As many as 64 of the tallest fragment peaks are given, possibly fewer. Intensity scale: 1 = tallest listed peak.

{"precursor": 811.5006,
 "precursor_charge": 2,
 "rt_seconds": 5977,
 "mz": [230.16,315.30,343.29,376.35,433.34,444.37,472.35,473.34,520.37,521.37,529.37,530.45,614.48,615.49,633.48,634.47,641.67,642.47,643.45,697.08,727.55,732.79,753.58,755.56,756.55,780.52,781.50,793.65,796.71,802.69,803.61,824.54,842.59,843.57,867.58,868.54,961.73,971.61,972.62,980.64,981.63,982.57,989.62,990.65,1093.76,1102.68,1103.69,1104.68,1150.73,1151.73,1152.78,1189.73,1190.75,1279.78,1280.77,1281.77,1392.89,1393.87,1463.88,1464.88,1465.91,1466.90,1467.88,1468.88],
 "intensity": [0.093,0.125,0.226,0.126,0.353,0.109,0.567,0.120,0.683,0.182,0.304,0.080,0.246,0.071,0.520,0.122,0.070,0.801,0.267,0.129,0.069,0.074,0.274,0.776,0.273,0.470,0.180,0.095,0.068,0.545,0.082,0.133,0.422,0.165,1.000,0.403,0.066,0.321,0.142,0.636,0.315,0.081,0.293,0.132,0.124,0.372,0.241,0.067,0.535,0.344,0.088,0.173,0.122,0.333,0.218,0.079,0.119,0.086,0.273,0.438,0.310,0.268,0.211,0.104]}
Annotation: 376.35 y1 +K[TMT6plex] | 433.34 y2 +G | 520.37 y3 +S | 633.48 y4 +I | 780.52 y5 +F | 867.58 y6 +S | 980.64 y7 +L | 1093.76 y8 +L | 1150.73 y9 +G | 1279.78 y10 +E | 343.29 b1 +[TMT6plex]-L | 472.35 b2 +E | 529.37 b3 +G | 642.47 b4 +L | 755.56 b5 +L | 842.59 b6 +S | 989.62 b7 +F | 1102.68 b8 +I | 1189.73 b9 +S | 824.54 b6-H2O | 971.61 b7-H2O | 315.30 a1 | 444.37 a2 | 614.48 a4 | 727.55 a5 | 961.73 a7 | 802.69 precursor-H2O++ | 473.34 b2 M+1 | 521.37 y3 M+1 | 530.45 b3 M+1 | 634.47 y4 M+1 | 643.45 b4 M+1 | 756.55 b5 M+1 | 781.50 y5 M+1 | 843.57 b6 M+1 | 868.54 y6 M+1 | 972.62 b7-H2O M+1 | 981.63 y7 M+1 | 990.65 b7 M+1 | 1103.69 b8 M+1 | 1151.73 y9 M+1 | 1190.75 b9 M+1 | 1280.77 y10 M+1
Interpretation: [TMT6plex]-LEGLLSFISGK[TMT6plex]
P(correct): 99%

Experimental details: Source organism: Synechococcus elongatus PCC 7942 = FACHB-805. Enzymatic digestion was performed using trypsin. Instrument: Orbitrap Fusion Lumos; fragmentation: CID. Fragment tolerance: 0.5 m/z.